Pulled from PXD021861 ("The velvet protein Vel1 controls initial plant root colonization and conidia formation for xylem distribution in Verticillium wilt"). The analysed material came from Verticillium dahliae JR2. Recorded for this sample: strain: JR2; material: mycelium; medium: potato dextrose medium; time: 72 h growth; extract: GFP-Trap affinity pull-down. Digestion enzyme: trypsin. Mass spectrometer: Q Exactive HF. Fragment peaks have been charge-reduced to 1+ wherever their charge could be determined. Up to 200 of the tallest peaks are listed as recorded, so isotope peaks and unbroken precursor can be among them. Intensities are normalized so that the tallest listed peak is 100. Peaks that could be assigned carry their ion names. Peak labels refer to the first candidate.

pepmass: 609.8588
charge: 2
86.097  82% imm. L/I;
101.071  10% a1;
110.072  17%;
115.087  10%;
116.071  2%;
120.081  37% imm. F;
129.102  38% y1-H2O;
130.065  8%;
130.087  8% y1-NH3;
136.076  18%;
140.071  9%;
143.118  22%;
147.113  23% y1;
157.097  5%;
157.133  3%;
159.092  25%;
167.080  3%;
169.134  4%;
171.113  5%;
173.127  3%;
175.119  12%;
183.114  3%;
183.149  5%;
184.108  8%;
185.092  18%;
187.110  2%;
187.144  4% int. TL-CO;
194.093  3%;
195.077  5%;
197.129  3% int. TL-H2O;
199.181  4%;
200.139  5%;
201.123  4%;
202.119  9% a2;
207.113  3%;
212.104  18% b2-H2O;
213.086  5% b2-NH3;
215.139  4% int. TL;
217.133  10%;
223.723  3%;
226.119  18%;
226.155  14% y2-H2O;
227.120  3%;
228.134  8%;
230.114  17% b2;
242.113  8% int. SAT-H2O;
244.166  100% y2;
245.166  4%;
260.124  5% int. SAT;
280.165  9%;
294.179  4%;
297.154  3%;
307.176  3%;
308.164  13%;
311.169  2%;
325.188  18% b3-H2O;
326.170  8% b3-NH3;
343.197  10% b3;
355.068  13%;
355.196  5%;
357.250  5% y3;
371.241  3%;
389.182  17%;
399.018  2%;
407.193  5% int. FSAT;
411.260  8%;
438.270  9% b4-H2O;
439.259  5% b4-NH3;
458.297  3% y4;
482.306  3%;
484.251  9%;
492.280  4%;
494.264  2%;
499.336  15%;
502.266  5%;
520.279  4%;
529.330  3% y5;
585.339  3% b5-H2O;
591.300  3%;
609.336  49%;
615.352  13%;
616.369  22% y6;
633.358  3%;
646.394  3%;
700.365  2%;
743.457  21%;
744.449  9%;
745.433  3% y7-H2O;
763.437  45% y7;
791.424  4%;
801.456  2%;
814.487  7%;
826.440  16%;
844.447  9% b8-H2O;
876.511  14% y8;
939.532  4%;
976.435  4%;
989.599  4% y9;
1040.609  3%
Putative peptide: QTLLFSATIPK, probability 99%
Elemental formula: C57H95N13O16 | Cleavages seen: 9 of 10 | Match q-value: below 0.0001 | Source protein: ATP-dependent RNA helicase (BJF96_g3475, A0A444S998) | Organism: Verticillium dahliae | Precursor neutral mass: 1217.703 Da | Order not shown by the fragments: Q1-T2